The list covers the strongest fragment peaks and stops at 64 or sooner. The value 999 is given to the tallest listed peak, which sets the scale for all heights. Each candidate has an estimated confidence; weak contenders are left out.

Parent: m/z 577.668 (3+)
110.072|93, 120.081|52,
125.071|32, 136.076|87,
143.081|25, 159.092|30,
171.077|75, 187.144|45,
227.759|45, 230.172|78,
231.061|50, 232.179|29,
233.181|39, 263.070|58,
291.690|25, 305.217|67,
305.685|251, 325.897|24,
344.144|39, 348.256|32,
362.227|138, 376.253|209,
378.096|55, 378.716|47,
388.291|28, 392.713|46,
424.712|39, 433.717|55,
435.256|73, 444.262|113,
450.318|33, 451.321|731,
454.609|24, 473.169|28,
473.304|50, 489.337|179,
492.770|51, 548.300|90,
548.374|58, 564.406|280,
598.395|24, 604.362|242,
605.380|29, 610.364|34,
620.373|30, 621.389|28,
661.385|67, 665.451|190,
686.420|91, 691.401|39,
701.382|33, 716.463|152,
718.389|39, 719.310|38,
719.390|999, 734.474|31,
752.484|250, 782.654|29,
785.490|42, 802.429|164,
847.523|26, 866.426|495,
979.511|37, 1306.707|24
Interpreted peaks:
- internal-DD, 231.061
- internal-DM[+15.9949], 263.070
- tag ion, 305.217
- internal-LDD, 344.144
- a1+, 348.256
- b1+, 376.253
- internal-DDM[+15.9949], 378.096
- y1+, 451.321
- b2+, 489.337
- y2+, 564.406
- b3+, 604.362
- y3+, 665.451
- a4+, 691.401
- b4-H2O+, 701.382
- b4+, 719.390
- y4-H2O+, 734.474
- y4+, 752.484
- b5-CH4SO+, 802.429
- b5+, 866.426
- b6+, 979.511
Putative peptide: [+304.2071]-ALDDM[+15.9949]ISTLK[+304.2071]
Reliability: 99%
Chemical formula: C63[13C]14H133N13[15N]4O24S | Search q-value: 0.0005 | Source protein: T-complex protein 1 subunit gamma (CCT3, P49368) | Location: 129-138 | Order not shown by the fragments: none

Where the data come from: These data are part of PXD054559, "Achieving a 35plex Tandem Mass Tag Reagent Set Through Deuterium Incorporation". The biological material was derived from Homo sapiens. Experimental condition: material: cells. Proteolysis: trypsin. Ions fragmented via HCD.